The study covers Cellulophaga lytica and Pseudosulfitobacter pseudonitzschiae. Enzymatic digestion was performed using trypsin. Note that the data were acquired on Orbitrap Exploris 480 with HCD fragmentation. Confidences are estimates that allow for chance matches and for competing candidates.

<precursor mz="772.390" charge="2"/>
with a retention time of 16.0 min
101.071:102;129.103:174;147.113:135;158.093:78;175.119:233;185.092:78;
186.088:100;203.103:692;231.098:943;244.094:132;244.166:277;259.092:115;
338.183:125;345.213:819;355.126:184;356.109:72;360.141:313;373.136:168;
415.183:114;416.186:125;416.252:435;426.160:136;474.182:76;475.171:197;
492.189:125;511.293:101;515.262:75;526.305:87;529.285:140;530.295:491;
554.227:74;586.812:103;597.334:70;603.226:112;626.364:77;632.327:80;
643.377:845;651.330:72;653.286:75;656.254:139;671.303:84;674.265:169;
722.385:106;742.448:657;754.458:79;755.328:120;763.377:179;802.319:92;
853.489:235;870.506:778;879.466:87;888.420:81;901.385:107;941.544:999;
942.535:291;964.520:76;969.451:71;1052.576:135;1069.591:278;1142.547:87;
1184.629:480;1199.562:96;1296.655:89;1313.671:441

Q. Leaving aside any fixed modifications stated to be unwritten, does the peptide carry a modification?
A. No, none to report.

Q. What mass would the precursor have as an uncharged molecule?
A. 1542.765 Da [(m/z − 1.00728) × 2].

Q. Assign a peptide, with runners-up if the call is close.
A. TEEDQAQVLNAPTK 90%

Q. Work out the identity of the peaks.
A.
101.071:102 imm. Q;129.103:174 y_1-H2O;147.113:135 y_1;158.093:78 int. NA-CO;175.119:233 none;185.092:78 none;
186.088:100 int. NA;203.103:692 a_2;231.098:943 b_2;244.094:132 int. DQ;244.166:277 none;259.092:115 int. EE;
338.183:125 none;345.213:819 y_3;355.126:184 int. EDQ-H2O;356.109:72 none;360.141:313 b_3;373.136:168 int. EDQ;
415.183:114 none;416.186:125 none;416.252:435 y_4;426.160:136 none;474.182:76 none;475.171:197 b_4;
492.189:125 none;511.293:101 none;515.262:75 none;526.305:87 none;529.285:140 none;530.295:491 y_5;
554.227:74 none;586.812:103 none;597.334:70 none;603.226:112 b_5;626.364:77 none;632.327:80 none;
643.377:845 y_6;651.330:72 none;653.286:75 none;656.254:139 b_6-H2O;671.303:84 none;674.265:169 b_6;
722.385:106 none;742.448:657 y_7;754.458:79 none;755.328:120 none;763.377:179 parent-H2O++;802.319:92 b_7;
853.489:235 none;870.506:778 y_8;879.466:87 none;888.420:81 none;901.385:107 b_8;941.544:999 y_9;
942.535:291 none;964.520:76 none;969.451:71 none;1052.576:135 y_10-NH3;1069.591:278 none;1142.547:87 none;
1184.629:480 y_11;1199.562:96 b_11;1296.655:89 y_12-NH3;1313.671:441 y_12

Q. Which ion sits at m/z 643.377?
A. Assignment for m/z 643.377: y_6, i.e. the last 6 residues (LNAPTK), charge 1+.

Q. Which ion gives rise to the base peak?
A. At m/z 941.544: y_9, corresponding to the last 9 residues (AQVLNAPTK), charge 1+.

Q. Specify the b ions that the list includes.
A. b2, b3, b4, b5, b6, b7, b8 and b11.

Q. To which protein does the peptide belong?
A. Gliding motility-associated lipoprotein GldK (Celly_0759, F0RCB4, Cellulophaga lytica), residues 50 to 63.